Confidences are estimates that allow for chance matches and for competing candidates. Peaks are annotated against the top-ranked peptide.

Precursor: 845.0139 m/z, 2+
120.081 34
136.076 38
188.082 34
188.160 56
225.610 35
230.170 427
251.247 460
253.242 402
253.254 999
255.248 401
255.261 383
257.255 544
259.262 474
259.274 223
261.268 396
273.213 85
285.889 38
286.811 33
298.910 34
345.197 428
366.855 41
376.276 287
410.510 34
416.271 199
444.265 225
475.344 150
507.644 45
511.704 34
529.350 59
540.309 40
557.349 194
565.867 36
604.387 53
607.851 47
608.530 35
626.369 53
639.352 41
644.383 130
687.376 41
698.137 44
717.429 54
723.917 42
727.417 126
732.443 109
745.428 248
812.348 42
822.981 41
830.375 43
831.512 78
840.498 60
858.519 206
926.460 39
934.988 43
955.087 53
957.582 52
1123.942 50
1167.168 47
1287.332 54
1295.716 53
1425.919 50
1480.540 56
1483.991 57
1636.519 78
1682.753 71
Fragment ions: 230.170 = cleaved tag, 345.197 = b1, 376.276 = y1, 416.271 = a2, 444.265 = b2, 475.344 = y2, 529.350 = a3, 557.349 = b3, 604.387 = y3, 626.369 = b4-H2O, 644.383 = b4, 717.429 = a5, 727.417 = b5-H2O, 732.443 = y4, 745.428 = b5, 831.512 = y5, 840.498 = b6-H2O, 858.519 = b6, 957.582 = b7
Best match: (+229.16)-DVLSTIVQEVK(+229.16)
Probability correct: 99%
Competing matches: nothing close
Monoisotopic mass: 1688.0126 Da
Precursor mass error: +0.4 ppm
Matched intensity: 35%
Backbone bonds with an ion: 10 of 10
Residues whose order the peaks leave open: none

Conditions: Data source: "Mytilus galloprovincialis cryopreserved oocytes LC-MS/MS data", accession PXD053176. Taxonomy: Mytilus galloprovincialis. Sample details: material: oocytes; multiplexed conditions: seawater control, DMSO 1.5 M, ethylene glycol 1.5 M, each cryoprotectant with flash freezing or monitored slow freezing; fraction: 5. Digestion protease: trypsin. MS instrument: LTQ Orbitrap Elite.